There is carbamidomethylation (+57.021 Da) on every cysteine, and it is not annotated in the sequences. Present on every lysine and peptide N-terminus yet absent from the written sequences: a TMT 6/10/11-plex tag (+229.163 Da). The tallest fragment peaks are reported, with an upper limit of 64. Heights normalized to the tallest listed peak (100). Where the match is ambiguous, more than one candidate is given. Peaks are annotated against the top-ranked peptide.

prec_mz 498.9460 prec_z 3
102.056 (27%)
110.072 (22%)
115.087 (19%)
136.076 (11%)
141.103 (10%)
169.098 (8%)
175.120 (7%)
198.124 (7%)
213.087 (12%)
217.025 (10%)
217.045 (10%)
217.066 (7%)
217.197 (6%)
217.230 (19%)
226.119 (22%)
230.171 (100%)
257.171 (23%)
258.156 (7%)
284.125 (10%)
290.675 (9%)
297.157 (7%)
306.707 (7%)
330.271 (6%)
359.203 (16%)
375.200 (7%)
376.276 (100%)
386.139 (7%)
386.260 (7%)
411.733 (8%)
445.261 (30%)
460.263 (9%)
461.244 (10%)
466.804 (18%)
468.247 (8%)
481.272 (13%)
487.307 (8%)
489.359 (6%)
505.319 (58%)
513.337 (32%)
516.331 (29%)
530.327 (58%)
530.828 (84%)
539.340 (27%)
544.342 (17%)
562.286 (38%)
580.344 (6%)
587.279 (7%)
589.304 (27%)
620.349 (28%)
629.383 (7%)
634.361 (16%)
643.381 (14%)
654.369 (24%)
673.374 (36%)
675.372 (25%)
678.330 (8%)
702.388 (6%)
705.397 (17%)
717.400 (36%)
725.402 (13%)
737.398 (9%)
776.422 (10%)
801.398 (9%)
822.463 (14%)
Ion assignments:
102.056,imm. E
136.076,imm. Y
230.171,tag ion
284.125,int. PAD
376.276,y1
411.733,y5^2
445.261,b2
516.331,a3
539.340,y2
654.369,y3
673.374,b4
725.402,y4
822.463,y5
Top candidate: SQVEPADYK, 0.99
Modifications: only the fixed ones | Chemical formula: C61[13C]8H109N13[15N]2O21 | Calculated mass: 1493.8132 Da | Backbone bonds with an ion: 6 of 8 | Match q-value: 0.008 | Neutral mass: 1493.816 Da
Likely also present: TEELKPQAEEK [z=4] - b2 460.263, y2 505.319, b3 589.304, y3 634.361, b4 702.388, y4 705.397

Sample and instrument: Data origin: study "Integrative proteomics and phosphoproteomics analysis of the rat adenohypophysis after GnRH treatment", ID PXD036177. Sampled organism(s): Rattus norvegicus. Sample details: material: adenohypophysis; multiplexed conditions: negative control and GnRH (gonadorelin) treated. Digested with trypsin. MS instrument: Q Exactive HF | fragmentation: HCD.